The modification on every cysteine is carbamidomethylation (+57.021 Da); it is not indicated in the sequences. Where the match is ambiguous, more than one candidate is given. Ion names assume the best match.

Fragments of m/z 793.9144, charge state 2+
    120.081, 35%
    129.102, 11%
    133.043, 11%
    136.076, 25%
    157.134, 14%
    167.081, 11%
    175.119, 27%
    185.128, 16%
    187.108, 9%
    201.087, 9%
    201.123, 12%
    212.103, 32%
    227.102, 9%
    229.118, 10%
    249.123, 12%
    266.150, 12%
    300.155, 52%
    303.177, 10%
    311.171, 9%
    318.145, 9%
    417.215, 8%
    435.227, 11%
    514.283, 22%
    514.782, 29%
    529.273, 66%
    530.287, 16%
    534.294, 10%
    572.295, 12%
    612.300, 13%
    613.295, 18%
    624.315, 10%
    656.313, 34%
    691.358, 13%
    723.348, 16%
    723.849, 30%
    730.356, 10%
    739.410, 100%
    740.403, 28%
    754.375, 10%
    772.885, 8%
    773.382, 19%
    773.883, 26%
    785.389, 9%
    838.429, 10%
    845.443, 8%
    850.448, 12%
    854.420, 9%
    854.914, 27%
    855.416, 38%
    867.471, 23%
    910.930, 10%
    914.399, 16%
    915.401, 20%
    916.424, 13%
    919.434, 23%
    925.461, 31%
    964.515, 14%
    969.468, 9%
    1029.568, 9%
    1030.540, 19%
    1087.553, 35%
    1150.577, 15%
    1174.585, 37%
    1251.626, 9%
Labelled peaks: [(175.119, "y1"), (303.177, "y3"), (529.273, "y5"), (739.410, "y7"), (867.471, "y8"), (1030.540, "y9"), (1087.553, "y10"), (1174.585, "y11"), (185.128, "b2"), (300.155, "b3"), (850.448, "y8-NH3"), (157.134, "a2"), (136.076, "imm Y")]
Assignment: ALDLSGYQPIPEAGR - 99%
Calculated monoisotopic mass: 1585.8100 Da; Error: +2.7 ppm; Share of listed intensity explained: 35%; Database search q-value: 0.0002; Order not fixed by the main ion series: A1-L2, P9-I10, P11-E12, A13-G14

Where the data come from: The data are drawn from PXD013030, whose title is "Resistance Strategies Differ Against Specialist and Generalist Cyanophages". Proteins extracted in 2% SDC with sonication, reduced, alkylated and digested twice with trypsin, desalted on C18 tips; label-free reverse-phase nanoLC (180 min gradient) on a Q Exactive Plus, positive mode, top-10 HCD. The digesting enzyme was trypsin. Note that fragmentation was by HCD.